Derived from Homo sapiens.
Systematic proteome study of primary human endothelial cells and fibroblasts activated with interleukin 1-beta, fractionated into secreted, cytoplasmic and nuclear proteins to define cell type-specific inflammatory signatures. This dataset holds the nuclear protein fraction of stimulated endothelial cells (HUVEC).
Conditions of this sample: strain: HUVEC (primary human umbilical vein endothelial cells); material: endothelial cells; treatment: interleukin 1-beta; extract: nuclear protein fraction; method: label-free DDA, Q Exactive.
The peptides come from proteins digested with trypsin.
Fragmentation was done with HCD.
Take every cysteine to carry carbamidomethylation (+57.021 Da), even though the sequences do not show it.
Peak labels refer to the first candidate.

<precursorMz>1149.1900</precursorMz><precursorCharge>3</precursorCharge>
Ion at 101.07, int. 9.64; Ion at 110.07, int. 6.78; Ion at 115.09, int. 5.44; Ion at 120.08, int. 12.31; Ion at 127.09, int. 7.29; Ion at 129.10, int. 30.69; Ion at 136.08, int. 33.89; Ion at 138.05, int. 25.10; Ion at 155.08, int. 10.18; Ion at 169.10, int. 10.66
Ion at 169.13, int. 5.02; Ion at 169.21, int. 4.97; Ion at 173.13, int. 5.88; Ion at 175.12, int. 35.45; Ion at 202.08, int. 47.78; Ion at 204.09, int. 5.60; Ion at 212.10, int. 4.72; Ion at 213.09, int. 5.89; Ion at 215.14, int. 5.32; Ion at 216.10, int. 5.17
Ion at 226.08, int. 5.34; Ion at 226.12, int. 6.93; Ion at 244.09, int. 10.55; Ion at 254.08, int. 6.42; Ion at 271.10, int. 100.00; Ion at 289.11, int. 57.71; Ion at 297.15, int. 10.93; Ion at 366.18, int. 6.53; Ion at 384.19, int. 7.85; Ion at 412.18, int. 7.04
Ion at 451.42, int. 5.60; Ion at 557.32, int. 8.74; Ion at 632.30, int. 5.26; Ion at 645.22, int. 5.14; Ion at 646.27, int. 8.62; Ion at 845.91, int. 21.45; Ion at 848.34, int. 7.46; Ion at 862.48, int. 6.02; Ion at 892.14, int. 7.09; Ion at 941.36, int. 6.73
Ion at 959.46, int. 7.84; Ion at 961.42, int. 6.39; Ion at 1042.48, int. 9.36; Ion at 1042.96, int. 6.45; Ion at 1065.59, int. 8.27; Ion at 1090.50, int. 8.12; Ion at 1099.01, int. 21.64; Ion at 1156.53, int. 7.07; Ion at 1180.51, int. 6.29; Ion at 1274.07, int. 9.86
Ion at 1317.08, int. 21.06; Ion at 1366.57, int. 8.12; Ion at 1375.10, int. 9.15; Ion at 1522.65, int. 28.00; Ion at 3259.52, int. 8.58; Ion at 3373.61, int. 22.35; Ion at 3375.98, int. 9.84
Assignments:
101.07: Imm-Q
120.08: Imm-F
136.08: Imm-Y
169.10: int. PA
175.12: y1
202.08: b2
216.10: int. SQ
244.09: int. QD
271.10: b3-H2O
289.11: b3
297.15: int. PAQ
384.19: b4-H2O
412.18: int. PAQD
557.32: y4
845.91: y15 2+
1042.48: y18 2+
1090.50: y19-NH3 2+
1099.01: y19 2+
1156.53: y20 2+
1317.08: y23 2+
1522.65: y27 2+
Hits:
1) SNSIPAQDSSFDLYDDSQLCGSATSLEERPR, probability 90%
Precursor mass error: +3.1 ppm | Explained intensity: 61% | Cleavages seen: 10 of 30 | From protein: Neuron navigator 3 (NAV3, Q8IVL0) | Protein positions: 1499-1529 | Protein's organism: Homo sapiens